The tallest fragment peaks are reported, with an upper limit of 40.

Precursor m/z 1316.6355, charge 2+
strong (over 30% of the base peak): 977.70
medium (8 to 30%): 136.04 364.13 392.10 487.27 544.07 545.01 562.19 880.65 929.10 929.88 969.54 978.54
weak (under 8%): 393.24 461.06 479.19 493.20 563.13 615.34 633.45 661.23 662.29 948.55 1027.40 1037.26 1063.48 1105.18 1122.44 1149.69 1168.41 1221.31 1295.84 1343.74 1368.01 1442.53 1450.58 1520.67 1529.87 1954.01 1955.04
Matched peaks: imm Y (136.04) | a3 (364.13) | b3 (392.10) | b3 isotope (393.24) | b4-H2O (461.06) | b4 (479.19) | y4 (487.27) | b5-H2O (562.19) | b5-H2O isotope (563.13) | b6-H2O (661.23) | y17^2+ (880.65) | y18^2+ (929.10) | y8 (948.55) | y19^2+ (977.70) | y9 (1063.48) | y19 (1954.01) | y19 isotope (1955.04)
Suggested sequence: (ac)-ADYSTVPPPNSGAGVNDAFKDALQR
Chance of being right: 0.90
Modifications: acetylation on the N-terminus
Intensity explained: 65%
Source protein: Far upstream element-binding protein 1 (fubp1.L, Q6IRB9)
Organism: Xenopus laevis
Observed mass: 2631.256 Da

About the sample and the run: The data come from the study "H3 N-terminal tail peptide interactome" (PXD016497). Sample species: Xenopus laevis. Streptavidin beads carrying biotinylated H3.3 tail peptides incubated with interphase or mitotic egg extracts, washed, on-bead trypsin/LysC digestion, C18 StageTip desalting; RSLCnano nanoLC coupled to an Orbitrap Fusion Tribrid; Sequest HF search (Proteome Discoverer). Sample conditions: material: egg extract; extract: biotinylated H3.3 N-terminal tail peptide pull-down, streptavidin beads. enzyme=trypsin. The spectra were recorded with HCD fragmentation. MS2 resolution: low (0.5 m/z tolerance).